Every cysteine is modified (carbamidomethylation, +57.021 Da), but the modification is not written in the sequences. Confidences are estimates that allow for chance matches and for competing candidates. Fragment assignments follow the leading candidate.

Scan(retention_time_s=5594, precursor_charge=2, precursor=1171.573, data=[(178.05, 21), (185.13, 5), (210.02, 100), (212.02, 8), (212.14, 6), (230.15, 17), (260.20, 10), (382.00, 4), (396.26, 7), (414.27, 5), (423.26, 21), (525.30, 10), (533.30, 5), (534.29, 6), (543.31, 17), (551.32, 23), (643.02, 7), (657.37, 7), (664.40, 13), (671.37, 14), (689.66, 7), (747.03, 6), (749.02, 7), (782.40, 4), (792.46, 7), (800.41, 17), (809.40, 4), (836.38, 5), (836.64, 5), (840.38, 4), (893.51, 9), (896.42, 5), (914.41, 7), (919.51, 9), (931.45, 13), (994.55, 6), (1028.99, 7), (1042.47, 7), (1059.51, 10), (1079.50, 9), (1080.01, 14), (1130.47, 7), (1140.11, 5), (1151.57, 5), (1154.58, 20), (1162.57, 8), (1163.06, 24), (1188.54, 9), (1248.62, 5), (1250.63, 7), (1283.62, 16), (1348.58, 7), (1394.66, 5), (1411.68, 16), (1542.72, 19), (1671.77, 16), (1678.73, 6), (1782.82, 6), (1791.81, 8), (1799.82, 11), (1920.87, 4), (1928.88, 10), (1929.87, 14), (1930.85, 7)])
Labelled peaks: y2 = 260.20; y3 = 423.26; y4 = 551.32; y5 = 664.40; y6 = 792.46; y7 = 893.51; y8 = 994.55; y9 = 1154.58; y10 = 1283.62; y11 = 1411.68; y12 = 1542.72; y13 = 1671.77; y13^2 = 836.38; y14 = 1799.82; y15 = 1928.88; y16^2 = 1028.99; y17^2 = 1079.50; b2 = 185.13; b4 = 414.27; b5 = 543.31; b6 = 671.37; b7 = 800.41; b8 = 931.45; b9 = 1059.51; b10 = 1188.54; b11 = 1348.58; b14 = 1678.73; b15 = 1791.81; b15^2 = 896.42; y4-17 = 534.29; y11-17 = 1394.66; y14-17 = 1782.82; b4-18 = 396.26; b5-18 = 525.30; b7-18 = 782.40; b8-17 = 914.41; b9-17 = 1042.47; parent-18^2 = 1162.57; parent-17^2 = 1163.06; int TK-18 = 212.14; int TK = 230.15; y17^2 M+1 = 1080.01; y15 M+1 = 1929.87
Sequence: LATKEQEMQECTTQIQYLK
ID confidence: confident, 99%
Molecular formula: C99H164N26O35S2; Backbone bonds with an ion: 16 of 18; Neutral mass: 2341.131 Da

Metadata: The study's record names Homo sapiens and Mus musculus. Peptides were produced with trypsin as the protease. The mass spectrometer was Q Exactive.